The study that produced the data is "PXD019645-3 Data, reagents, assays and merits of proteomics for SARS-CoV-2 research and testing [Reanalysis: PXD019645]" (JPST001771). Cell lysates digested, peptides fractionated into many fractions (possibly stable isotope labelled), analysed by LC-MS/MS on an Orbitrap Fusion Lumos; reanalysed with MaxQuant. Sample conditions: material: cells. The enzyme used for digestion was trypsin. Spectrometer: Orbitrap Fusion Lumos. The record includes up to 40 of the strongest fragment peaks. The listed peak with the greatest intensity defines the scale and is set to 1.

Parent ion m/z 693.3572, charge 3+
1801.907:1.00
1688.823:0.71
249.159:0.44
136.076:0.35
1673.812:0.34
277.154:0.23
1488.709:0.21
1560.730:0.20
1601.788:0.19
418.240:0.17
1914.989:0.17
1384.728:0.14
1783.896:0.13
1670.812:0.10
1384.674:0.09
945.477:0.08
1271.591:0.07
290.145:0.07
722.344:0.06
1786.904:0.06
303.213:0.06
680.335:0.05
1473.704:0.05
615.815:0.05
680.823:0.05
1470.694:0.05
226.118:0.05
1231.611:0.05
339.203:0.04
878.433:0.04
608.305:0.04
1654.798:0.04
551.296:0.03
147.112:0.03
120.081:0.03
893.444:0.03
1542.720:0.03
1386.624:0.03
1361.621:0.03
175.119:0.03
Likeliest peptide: YLLSLEEERPALMDDRK
Confidence: 99%
Other contenders: none close
Mods: none
Formula: C90H148N24O30S
Precursor error: -0.8 ppm
Share of listed intensity explained: 72%
Cleavages seen: 12 of 16
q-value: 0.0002
Precursor neutral mass: 2077.050 Da
Residues whose order the peaks leave open: A11-D14
Peak labels:
1801.907 y15
1688.823 y14
249.159 a2
136.076 imm Y
277.154 b2
1488.709 y12
1601.788 y13
418.240 y3
1914.989 y16
1783.896 y15-18
1670.812 y14-18
945.477 y8
303.213 y2
680.335 y11^2+
615.815 b10^2+
1470.694 y12-18
551.296 y9^2+
147.112 y1